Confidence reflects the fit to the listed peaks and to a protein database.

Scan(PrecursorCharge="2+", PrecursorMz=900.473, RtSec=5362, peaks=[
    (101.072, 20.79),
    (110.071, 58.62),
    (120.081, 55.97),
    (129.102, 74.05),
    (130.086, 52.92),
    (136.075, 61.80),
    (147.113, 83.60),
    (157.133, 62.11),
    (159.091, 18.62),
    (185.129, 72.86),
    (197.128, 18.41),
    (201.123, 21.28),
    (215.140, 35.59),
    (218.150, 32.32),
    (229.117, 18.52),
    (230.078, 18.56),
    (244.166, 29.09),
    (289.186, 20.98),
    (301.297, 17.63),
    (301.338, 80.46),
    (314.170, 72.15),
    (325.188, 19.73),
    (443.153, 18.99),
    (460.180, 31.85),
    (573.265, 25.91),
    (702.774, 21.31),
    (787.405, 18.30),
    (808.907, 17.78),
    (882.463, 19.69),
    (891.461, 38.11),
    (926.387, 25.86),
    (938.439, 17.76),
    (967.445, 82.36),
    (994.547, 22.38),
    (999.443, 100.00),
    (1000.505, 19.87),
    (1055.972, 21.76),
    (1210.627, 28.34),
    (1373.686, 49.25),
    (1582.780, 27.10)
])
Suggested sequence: AIEIYTDMGRFTIAAK, 99%
Modified residues: none | Chemical formula: C81H130N20O24S | Matched intensity: 54% | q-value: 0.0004 | From protein: Alpha-soluble NSF attachment protein (Napa, Q9DB05) | Protein's organism: Mus musculus
Explained peaks: 120.081 F immonium; 129.102 y1-H2O; 130.086 y1-NH3; 136.075 Y immonium; 147.113 y1; 157.133 a2; 185.129 b2; 197.128 int(TI-H2O); 201.123 y2-NH3; 215.140 int(TI); 218.150 y2; 289.186 y3; 314.170 b3; 891.461 precursor-H2O^2; 994.547 y9; 1210.627 y11; 1373.686 y12; 1582.780 b14

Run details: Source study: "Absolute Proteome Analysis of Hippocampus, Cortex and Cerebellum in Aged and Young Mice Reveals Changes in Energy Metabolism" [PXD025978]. The sample derives from Mus musculus. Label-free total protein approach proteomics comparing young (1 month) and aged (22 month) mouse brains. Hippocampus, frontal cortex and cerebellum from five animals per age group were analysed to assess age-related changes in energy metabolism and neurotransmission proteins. Protein cleavage by trypsin. The instrument was Q Exactive HF, and the fragmentation method was HCD.